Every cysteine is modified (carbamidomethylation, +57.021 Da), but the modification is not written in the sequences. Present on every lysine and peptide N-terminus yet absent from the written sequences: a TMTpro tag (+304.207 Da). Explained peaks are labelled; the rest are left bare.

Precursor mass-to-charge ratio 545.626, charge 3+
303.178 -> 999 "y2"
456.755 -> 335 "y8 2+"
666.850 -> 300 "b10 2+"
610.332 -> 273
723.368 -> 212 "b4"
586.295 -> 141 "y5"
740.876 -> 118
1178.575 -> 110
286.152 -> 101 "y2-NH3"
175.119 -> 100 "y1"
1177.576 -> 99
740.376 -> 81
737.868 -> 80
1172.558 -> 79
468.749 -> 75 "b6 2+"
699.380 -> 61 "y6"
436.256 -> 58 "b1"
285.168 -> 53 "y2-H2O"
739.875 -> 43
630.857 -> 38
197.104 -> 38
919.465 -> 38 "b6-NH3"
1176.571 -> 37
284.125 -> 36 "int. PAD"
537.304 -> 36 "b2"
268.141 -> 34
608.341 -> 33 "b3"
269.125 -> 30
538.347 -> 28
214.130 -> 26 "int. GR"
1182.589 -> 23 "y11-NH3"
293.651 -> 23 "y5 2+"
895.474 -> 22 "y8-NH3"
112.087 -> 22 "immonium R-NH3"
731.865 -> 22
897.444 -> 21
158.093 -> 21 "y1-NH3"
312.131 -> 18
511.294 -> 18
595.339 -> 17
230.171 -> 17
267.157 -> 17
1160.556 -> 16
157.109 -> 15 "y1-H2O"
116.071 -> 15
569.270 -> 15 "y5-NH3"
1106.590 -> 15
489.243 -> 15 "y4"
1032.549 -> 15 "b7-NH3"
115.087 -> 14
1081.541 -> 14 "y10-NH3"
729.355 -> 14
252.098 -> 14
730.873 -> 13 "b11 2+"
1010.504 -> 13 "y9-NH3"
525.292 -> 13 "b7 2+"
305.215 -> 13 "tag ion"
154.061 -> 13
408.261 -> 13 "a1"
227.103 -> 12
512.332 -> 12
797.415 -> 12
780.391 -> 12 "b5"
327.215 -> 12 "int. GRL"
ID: MTADGRLPADQR
Reliability: secure
Elemental formula: C61[13C]7H116N20[15N]2O22S | Share of listed intensity explained: 68% | Source protein: Mitochondrial 2-oxoglutarate/malate carrier protein (Slc25a11, Q9CR62) | Residues: 147-158 | Organism: Mus musculus | Order not shown by the fragments: A9-D10

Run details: Species sampled: Mus musculus. Experimental condition: material: heart. Proteins were subjected to digestion with trypsin. Spectra were recorded on Orbitrap Fusion Lumos using HCD fragmentation.